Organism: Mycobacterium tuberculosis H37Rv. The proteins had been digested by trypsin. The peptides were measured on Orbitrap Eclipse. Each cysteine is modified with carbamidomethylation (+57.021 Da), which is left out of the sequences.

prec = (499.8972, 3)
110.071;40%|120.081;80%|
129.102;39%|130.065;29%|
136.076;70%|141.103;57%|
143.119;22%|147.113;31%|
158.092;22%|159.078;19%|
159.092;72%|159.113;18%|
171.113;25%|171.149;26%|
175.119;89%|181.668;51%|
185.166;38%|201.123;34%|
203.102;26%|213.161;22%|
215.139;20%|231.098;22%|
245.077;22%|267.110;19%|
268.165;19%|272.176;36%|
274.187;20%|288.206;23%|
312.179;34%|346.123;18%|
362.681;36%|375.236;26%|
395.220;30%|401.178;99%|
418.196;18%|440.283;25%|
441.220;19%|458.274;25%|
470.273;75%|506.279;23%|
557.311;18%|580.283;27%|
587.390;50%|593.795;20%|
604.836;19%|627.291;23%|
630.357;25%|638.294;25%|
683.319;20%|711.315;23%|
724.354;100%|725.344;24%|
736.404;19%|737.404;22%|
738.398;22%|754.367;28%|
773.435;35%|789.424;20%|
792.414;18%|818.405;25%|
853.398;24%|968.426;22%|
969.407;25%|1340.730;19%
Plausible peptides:
- IWTEDEPWEHR, high
Elemental formula: C68H92N18O21
Calculated mass: 1496.6684 Da
Mass error: +0.9 ppm
Intensity explained: 26%
Backbone bonds with an ion: 6 of 10
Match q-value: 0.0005
Source protein: Possible monooxygenase (Rv1936, P95278)
Protein positions: 140-150
Measured neutral mass: 1496.670 Da
Ion assignments:
110.071;40% imm. H|120.081;80% unassigned|
129.102;39% unassigned|130.065;29% unassigned|
136.076;70% unassigned|141.103;57% unassigned|
143.119;22% unassigned|147.113;31% unassigned|
158.092;22% y1-17|159.078;19% unassigned|
159.092;72% imm. W|159.113;18% unassigned|
171.113;25% unassigned|171.149;26% unassigned|
175.119;89% y1|181.668;51% unassigned|
185.166;38% unassigned|201.123;34% unassigned|
203.102;26% unassigned|213.161;22% unassigned|
215.139;20% unassigned|231.098;22% unassigned|
245.077;22% unassigned|267.110;19% unassigned|
268.165;19% unassigned|272.176;36% a2|
274.187;20% unassigned|288.206;23% unassigned|
312.179;34% y2|346.123;18% internal TED|
362.681;36% y5(2+)|375.236;26% unassigned|
395.220;30% unassigned|401.178;99% unassigned|
418.196;18% y6-18(2+)|440.283;25% unassigned|
441.220;19% y3|458.274;25% unassigned|
470.273;75% unassigned|506.279;23% unassigned|
557.311;18% unassigned|580.283;27% unassigned|
587.390;50% unassigned|593.795;20% unassigned|
604.836;19% unassigned|627.291;23% unassigned|
630.357;25% unassigned|638.294;25% unassigned|
683.319;20% unassigned|711.315;23% unassigned|
724.354;100% y5|725.344;24% unassigned|
736.404;19% unassigned|737.404;22% unassigned|
738.398;22% unassigned|754.367;28% unassigned|
773.435;35% unassigned|789.424;20% unassigned|
792.414;18% unassigned|818.405;25% unassigned|
853.398;24% y6|968.426;22% y7|
969.407;25% unassigned|1340.730;19% unassigned